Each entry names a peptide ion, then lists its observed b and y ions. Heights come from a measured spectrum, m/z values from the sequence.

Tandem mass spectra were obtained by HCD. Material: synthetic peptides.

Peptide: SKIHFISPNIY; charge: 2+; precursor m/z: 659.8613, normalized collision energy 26
182.081 90 y1
216.134 30 b2
295.165 110 y2
329.218 20 b3
455.761 30 b8(2+)
466.277 100 b4
506.261 140 y4
512.782 809 b9(2+)
569.324 999 b10(2+)
593.293 130 y5
613.346 60 b5
726.430 200 b6
813.462 140 b7
853.445 20 y7
990.504 20 y8
1024.557 300 b9
1103.588 10 y9
1137.641 50 b10

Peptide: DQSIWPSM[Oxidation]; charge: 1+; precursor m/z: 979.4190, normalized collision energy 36
166.053 200 y1
244.093 230 b2
253.085 350 y2
331.125 190 b3
350.138 999 y3
444.209 30 b4
536.217 260 y4
630.288 100 b5
727.341 20 b6

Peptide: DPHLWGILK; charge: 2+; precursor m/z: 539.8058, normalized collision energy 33
147.113 370 y1
213.087 20 b2
260.197 230 y2
350.146 150 b3
373.281 30 y3
430.302 120 y4
433.766 999 y7(2+)
463.230 70 b4
482.292 859 y8(2+)
616.382 370 y5
706.331 100 b6
729.466 539 y6
819.415 130 b7
866.525 220 y7